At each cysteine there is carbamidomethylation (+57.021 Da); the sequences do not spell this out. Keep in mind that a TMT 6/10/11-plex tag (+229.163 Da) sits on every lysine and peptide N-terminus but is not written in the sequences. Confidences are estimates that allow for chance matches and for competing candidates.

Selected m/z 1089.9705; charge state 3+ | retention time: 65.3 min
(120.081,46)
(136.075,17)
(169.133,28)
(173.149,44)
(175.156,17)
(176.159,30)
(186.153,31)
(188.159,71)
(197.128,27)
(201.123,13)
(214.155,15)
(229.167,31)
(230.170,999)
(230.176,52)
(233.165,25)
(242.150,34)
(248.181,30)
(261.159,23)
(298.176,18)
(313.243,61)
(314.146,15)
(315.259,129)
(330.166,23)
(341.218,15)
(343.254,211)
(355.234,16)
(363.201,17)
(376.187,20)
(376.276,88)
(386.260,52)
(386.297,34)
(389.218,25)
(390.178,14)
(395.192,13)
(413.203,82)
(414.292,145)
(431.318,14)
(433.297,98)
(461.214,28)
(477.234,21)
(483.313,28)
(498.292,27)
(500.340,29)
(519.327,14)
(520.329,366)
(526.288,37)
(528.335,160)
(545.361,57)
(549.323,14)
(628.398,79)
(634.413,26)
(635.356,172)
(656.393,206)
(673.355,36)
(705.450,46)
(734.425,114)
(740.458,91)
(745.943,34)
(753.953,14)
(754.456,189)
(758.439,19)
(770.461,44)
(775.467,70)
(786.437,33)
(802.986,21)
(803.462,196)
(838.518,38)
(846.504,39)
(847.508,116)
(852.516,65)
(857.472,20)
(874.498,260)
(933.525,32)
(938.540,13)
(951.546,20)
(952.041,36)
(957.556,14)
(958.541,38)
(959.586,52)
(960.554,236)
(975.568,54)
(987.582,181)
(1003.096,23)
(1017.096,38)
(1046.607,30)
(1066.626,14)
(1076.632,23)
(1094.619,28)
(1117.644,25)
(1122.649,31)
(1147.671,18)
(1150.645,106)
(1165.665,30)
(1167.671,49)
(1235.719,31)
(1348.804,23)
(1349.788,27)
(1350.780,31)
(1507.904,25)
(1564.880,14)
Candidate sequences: {"LANQFALYKPVTDLFLQLVDSGK": 0.99}
Modifications: only the fixed ones; Molecular formula: C145[13C]12H250N31[15N]3O40; Calculated monoisotopic mass: 3266.8887 Da; Bonds covered: 20 of 22; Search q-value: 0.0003; Source protein: Leucine-rich PPR motif-containing protein, mitochondrial (Lrpprc, Q5SGE0); Residues: 1242-1264; Organism: Rattus norvegicus; Neutral mass: 3266.890 Da; Order not fixed by the main ion series: T12-D13, F15-L16
Explained peaks: 120.081 (imm F); 136.075 (imm Y); 169.133 (PV-CO internal); 197.128 (PV internal); 201.123 (VT internal); 214.155 (LQ-CO internal); 230.170 (cleaved tag); 233.165 (LF-CO internal); 242.150 (LQ internal); 261.159 (LF internal); 298.176 (PVT internal); 314.146 (ANQ internal); 315.259 (a1); 330.166 (TDL internal); 341.218 (QLV internal); 343.254 (b1); 355.234 (LQL internal); 376.187 (DLF internal); 376.276 (y1); 386.297 (a2); 389.218 (FLQ internal); 390.178 (NQF internal); 413.203 (PVTD internal); 414.292 (b2); 433.297 (y2); 461.214 (ANQF internal); 477.234 (TDLF internal); 500.340 (a3); 520.329 (y3); 526.288 (PVTDL internal); 528.335 (b3); 628.398 (a4); 634.413 (LYK internal); 635.356 (y4); 656.393 (b4); 673.355 (PVTDLF internal); 705.450 (ALYK internal); 734.425 (y5); 745.943 (b9-NH3(2+)); 754.456 (b9(2+)); 775.467 (a5); 786.437 (b5-NH3); 802.986 (b10(2+)); 803.462 (b5); 846.504 (a6); 847.508 (y6); 852.516 (b11(2+)); 857.472 (b6-NH3); 874.498 (b6); 951.546 (b13-H2O(2+)); 952.041 (b13-NH3(2+)); 957.556 (y7-H2O); 958.541 (y7-NH3); 959.586 (a7); 960.554 (b13(2+)); 975.568 (y7); 987.582 (b7); 1017.096 (b14(2+)); 1122.649 (a8); 1150.645 (b8); 1235.719 (y9); 1348.804 (y10); 1507.904 (b9); 1564.880 (y12)

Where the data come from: Species: Rattus norvegicus. Sample details: material: whole brain. Proteins were proteolysed with trypsin. For these measurements the instrument was Orbitrap Fusion and fragmentation was done by HCD.